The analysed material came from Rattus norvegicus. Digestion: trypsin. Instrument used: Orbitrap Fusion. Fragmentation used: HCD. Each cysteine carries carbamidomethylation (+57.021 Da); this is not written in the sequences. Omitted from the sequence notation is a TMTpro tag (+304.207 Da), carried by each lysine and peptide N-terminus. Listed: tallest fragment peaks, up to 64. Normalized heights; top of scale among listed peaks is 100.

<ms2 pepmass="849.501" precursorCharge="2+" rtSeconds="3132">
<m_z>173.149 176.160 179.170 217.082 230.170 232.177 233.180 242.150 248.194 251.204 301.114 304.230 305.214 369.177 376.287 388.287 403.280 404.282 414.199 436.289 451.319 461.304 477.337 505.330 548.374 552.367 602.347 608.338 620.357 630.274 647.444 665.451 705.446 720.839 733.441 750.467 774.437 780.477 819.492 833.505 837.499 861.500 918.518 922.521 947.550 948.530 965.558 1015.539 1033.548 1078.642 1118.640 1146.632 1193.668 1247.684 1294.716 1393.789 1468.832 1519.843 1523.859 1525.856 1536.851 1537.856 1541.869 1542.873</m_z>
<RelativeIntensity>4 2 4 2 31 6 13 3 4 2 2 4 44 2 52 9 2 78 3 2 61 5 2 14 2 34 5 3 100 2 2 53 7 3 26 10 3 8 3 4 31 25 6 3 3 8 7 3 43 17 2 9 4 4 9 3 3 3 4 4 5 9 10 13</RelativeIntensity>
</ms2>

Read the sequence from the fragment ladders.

In neutral form, the 2+ precursor at m/z 849.501 has a mass of 1696.987 Da.

y series, reading in from the C-terminus, initial value water plus a proton (19.018):
y1 451.319: +432.301 = K(+304.21)
y2 552.367: +101.048 = T
y3 665.451: +113.084 = L/I
y4 780.477: +115.026 = D
y5 837.499: +57.022 = G
y6 965.558: +128.059 = Q
y7 1078.642: +113.084 = L/I
y8 1193.668: +115.026 = D
y9 1294.716: +101.048 = T
Step from the final y ion to the whole peptide (MH+): 403.28 = V with the terminal +304.21

b series, reading in from the N-terminus, initial value a proton (1.007):
b1 404.282: +403.275 = V with the terminal +304.21
b2 505.330: +101.048 = T
b3 620.357: +115.027 = D
b4 733.441: +113.084 = L/I
b5 861.500: +128.059 = Q
b6 918.518: +57.018 = G
b7 1033.548: +115.030 = D
b8 1146.632: +113.084 = L/I
b9 1247.684: +101.052 = T
Between the last b ion and the whole peptide (MH+ - H2O): 432.30 = K(+304.21)

The peptide VTDLQGDLTK is the match, with a theoretical mass of 1696.986 Da. The steps do not tell L from I, so the letters chosen there are not shown by the ladders.

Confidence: 99%
Assignments:
* 451.319 = y1 +K
* 552.367 = y2 +T
* 665.451 = y3 +L
* 780.477 = y4 +D
* 837.499 = y5 +G
* 965.558 = y6 +Q
* 1078.642 = y7 +L
* 1193.668 = y8 +D
* 1294.716 = y9 +T
* 404.282 = b1 +V
* 505.330 = b2 +T
* 620.357 = b3 +D
* 733.441 = b4 +L
* 861.500 = b5 +Q
* 918.518 = b6 +G
* 1033.548 = b7 +D
* 1146.632 = b8 +L
* 1247.684 = b9 +T
* 647.444 = y3-H2O
* 819.492 = y5-H2O
* 947.550 = y6-H2O
* 948.530 = y6-NH3
* 602.347 = b3-H2O
* 1015.539 = b7-H2O
* 376.287 = a1
* 477.337 = a2
* 705.446 = a4
* 833.505 = a5
* 1118.640 = a8
* 217.082 = int TD
* 242.150 = int LQ
* 301.114 = int QGD
* 414.199 = int DLQG
* 305.214 = intact tag